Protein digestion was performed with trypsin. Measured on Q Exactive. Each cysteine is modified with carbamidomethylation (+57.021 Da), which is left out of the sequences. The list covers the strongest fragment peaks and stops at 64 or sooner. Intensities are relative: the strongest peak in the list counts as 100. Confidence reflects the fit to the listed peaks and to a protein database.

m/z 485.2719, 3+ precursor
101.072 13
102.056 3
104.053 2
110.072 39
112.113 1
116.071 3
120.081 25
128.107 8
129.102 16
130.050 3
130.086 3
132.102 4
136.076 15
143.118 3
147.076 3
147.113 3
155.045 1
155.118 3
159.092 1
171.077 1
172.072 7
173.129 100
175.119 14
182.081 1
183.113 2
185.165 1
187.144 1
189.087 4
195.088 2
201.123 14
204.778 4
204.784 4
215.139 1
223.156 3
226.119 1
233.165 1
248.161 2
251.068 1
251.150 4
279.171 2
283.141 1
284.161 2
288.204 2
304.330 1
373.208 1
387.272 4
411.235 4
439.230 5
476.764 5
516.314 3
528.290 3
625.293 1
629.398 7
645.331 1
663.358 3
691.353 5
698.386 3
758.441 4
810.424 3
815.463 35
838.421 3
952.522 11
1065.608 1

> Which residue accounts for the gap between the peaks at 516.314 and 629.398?
Gap: 113.084 | Match: leucine or isoleucine (L/I) | Residue mass: 113.084

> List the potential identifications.
TVTSLHGELEVLR - confident

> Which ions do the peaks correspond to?
102.06 = E immonium; 110.07 = H immonium; 171.08 = TS-H2O internal; 173.13 = a2; 175.12 = y1; 183.11 = b2-H2O; 189.09 = TS internal; 195.09 = HG internal; 201.12 = b2; 223.16 = LH-CO internal; 251.15 = LH internal; 284.16 = b3-H2O; 288.20 = y2; 387.27 = y3; 439.23 = TSLH internal; 476.76 = y8^2; 516.31 = y4; 629.40 = y5; 758.44 = y6; 815.46 = y7; 952.52 = y8; 1065.61 = y9

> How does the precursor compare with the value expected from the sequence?
The m/z calculates to 485.2718, so the error is +0.2 ppm.

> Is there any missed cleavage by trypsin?
None present.

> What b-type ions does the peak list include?
b2.